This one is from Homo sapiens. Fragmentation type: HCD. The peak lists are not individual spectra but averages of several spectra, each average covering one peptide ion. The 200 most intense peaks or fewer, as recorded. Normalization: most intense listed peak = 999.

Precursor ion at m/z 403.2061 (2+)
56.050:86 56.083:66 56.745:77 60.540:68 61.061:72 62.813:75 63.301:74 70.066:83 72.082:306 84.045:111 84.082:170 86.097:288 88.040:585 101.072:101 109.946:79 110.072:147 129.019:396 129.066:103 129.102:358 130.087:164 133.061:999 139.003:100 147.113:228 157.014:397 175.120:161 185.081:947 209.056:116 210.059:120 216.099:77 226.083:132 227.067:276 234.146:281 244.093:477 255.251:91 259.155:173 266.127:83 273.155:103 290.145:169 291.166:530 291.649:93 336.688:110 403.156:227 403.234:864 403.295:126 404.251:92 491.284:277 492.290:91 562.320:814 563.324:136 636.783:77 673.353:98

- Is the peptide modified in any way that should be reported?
  No modification to report.

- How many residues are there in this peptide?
  8 residues.

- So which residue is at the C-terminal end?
  Lysine, i.e. K.

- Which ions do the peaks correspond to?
  immonium Q-NH3 (84.05) | immonium K-NH3 (84.08) | immonium L/I (86.10) | a1+ (88.04) | immonium Q (101.07) | y1-H2O+ (129.10) | y1-NH3+ (130.09) | y1+ (147.11) | a2+ (216.10) | b2-H2O+ (226.08) | b2-NH3+ (227.07) | y2+ (234.15) | b2+ (244.09) | y3-H2O+ (273.16) | y3+ (291.17) | y7-H2O++ (336.69) | y5+ (491.28) | y5+ isotope (492.29) | y6+ (562.32) | y6+ isotope (563.32) | y7-NH3+ (673.35)

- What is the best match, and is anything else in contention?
  DQASLGSK, 99%

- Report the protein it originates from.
  Kallikrein-8 (KLK8, O60259), residues 128 to 135.